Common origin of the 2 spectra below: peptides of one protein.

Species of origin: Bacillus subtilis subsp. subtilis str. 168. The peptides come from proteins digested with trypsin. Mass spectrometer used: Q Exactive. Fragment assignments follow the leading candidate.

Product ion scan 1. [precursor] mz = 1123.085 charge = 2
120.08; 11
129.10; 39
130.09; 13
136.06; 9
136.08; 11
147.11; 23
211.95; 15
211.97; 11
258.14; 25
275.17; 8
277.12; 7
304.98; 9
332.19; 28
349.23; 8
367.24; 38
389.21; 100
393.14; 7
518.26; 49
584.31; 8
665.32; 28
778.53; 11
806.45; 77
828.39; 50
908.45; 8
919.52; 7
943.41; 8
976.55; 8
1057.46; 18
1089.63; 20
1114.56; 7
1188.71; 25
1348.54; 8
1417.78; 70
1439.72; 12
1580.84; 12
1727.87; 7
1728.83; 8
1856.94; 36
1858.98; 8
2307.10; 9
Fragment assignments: y1 = 147.11 | y2 = 275.17 | y3 = 332.19 | y4 = 389.21 | y5 = 518.26 | y6 = 665.32 | y7 = 828.39 | y8 = 943.41 | y9 = 1057.46 | y13 = 1439.72 | b3 = 367.24 | b8 = 806.45 | b9 = 919.52 | b10 = 976.55 | b11 = 1089.63 | b12 = 1188.71 | b14 = 1417.78 | b15 = 1580.84 | b17 = 1856.94 | y1-H2O = 129.10 | y1-NH3 = 130.09 | y2-NH3 = 258.14 | b3-H2O = 349.23 | precursor-NH3++ = 1114.56 | internal-FE = 277.12 | internal-NDY = 393.14 | immonium F = 120.08 | immonium Y = 136.08
Suggested sequence: LPRPVGADLGLVNDYFEGGQK (high)

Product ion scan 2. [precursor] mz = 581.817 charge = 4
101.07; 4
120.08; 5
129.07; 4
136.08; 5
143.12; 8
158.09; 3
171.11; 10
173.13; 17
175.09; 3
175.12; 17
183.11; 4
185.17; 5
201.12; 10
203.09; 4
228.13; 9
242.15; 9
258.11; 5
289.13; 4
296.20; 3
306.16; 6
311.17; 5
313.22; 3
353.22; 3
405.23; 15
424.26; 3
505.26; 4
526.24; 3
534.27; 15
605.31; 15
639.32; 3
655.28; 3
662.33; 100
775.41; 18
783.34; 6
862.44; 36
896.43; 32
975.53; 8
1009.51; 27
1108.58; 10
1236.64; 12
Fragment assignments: y1 = 175.12 | y2 = 306.16 | y3 = 405.23 | y4 = 534.27 | y5 = 605.31 | y6 = 662.33 | y7 = 775.41 | y8 = 862.44 | y9 = 975.53 | b2 = 201.12 | b5 = 526.24 | b6 = 639.32 | b9 = 896.43 | b10 = 1009.51 | b10++ = 505.26 | b11 = 1108.58 | b13 = 1236.64 | y1-NH3 = 158.09 | y2-NH3 = 289.13 | b2-H2O = 183.11 | a2 = 173.13 | internal-GA-CO = 101.07 | internal-GA = 129.07 | internal-VA-CO = 143.12 | internal-VA = 171.11 | internal-VAG = 228.13 | internal-GAL = 242.15 | internal-EGA = 258.11
Suggested sequence: ISGHMLEGALVAGLLSIGAEVMR (high)

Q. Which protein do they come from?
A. Phosphoglucosamine mutase (glmM, O34824).

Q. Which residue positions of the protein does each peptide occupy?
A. ISGHMLEGALVAGLLSIGAEVMR (51-73), LPRPVGADLGLVNDYFEGGQK (138-158).

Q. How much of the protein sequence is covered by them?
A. Coverage 10% (44/448 residues).